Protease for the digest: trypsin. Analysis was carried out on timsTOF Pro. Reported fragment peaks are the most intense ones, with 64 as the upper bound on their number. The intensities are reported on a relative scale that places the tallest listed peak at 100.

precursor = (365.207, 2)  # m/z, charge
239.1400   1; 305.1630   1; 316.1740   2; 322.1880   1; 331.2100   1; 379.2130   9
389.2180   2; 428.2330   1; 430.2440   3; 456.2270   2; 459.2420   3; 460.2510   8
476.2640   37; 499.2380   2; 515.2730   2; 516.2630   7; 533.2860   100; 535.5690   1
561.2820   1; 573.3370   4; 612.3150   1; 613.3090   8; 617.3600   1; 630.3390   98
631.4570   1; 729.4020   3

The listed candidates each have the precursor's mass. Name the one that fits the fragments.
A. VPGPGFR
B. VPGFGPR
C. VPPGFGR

Select A (VPGPGFR).

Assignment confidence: confident, 99%
Fragment assignments:
533.2860  y5
630.3390  y6
476.2640  y4
379.2130  y3
613.3090  y6-NH3
516.2630  y5-NH3
459.2420  y4-NH3
456.2270  int PGPGF
305.1630  y2-NH3
322.1880  y2